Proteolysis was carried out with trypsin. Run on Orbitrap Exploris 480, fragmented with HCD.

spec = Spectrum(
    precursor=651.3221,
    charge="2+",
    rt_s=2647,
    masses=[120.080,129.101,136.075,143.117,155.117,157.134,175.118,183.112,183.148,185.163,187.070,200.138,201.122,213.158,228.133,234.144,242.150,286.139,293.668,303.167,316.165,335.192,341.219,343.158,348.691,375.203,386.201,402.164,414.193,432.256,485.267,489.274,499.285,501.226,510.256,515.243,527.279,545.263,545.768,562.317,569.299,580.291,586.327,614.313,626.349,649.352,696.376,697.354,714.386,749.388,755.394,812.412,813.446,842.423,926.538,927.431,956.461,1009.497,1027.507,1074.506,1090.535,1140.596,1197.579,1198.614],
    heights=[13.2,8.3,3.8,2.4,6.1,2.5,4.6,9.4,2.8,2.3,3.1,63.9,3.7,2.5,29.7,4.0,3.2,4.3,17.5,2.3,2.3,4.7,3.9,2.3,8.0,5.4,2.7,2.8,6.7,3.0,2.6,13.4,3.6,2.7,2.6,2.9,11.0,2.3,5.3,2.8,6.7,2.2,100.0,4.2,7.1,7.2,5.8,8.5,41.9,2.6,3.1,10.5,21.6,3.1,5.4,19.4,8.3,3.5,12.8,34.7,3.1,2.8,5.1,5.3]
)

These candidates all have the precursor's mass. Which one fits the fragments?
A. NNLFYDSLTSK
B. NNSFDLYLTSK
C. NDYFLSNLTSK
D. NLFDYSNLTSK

D; NLFDYSNLTSK.

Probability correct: 0.99
Fragment assignments:
| m/z | ion |
|---|---|
| 120.080 | immonium F |
| 129.101 | y1-H2O |
| 136.075 | immonium Y |
| 200.138 | a2 |
| 228.133 | b2 |
| 234.144 | y2 |
| 335.192 | y3 |
| 375.203 | b3 |
| 562.317 | y5 |
| 649.352 | y6 |
| 812.412 | y7 |
| 927.431 | y8 |
| 1074.506 | y9 |